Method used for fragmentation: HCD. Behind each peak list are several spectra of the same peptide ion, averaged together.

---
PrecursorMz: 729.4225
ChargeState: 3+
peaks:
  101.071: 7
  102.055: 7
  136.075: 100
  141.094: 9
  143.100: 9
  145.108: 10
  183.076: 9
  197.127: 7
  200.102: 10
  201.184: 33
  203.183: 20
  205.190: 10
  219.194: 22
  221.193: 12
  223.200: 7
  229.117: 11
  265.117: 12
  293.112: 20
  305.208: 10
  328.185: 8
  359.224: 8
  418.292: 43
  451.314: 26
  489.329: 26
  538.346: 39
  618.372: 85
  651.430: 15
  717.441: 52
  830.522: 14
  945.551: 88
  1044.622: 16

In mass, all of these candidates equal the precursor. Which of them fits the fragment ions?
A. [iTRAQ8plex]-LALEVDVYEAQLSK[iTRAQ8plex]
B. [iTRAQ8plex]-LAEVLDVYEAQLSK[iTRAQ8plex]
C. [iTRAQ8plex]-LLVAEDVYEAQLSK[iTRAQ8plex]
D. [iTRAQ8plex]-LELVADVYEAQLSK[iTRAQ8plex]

The answer is B.

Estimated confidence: 99%
Peak labels: 101.071 imm(Q); 102.055 imm(E); 136.075 imm(Y); 200.102 internal AQ; 229.117 internal EV; 265.117 internal YE-CO; 293.112 internal YE; 305.208 whole tag; 328.185 internal VLD; 418.292 b1+; 451.314 y1+; 489.329 b2+; 538.346 y2+; 618.372 b3+; 651.430 y3+; 717.441 b4+; 830.522 b5+; 945.551 b6+; 1044.622 b7+